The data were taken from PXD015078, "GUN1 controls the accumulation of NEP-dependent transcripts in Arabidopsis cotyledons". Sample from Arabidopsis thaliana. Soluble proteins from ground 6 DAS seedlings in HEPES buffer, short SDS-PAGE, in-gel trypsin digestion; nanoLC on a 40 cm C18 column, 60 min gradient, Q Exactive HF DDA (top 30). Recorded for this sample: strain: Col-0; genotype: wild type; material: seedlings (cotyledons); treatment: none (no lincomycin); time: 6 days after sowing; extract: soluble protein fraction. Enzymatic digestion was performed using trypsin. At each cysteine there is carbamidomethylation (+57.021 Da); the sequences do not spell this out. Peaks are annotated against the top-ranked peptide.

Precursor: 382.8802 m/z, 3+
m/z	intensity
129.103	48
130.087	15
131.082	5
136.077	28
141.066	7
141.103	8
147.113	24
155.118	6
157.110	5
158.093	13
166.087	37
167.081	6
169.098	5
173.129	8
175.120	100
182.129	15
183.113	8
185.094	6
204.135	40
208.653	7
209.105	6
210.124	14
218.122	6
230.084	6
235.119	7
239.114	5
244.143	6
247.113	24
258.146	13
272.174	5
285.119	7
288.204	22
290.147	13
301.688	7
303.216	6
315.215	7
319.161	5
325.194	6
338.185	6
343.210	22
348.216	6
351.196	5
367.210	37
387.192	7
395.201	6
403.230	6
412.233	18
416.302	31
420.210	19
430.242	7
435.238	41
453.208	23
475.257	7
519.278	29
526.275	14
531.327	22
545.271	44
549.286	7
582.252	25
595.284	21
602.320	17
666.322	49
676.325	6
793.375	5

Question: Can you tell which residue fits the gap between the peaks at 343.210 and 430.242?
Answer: Gap of 87.032 observed, consistent with residue mass 87.032 for serine (S).

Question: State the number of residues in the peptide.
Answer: It contains 10 residues.

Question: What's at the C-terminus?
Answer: K (lysine).

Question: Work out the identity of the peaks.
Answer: y1-H2O = 129.103, y1-NH3 = 130.087, y1 = 147.113, y3^2 = 208.653, b2 = 244.143, y5^2 = 301.688, y2 = 303.216, a3 = 315.215, b3-H2O = 325.194, b3 = 343.210, b4-H2O = 412.233, y3 = 416.302, b4 = 430.242, y4 = 531.327, b5 = 545.271

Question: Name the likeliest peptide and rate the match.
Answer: RSVSDADIRK (firm, 99%)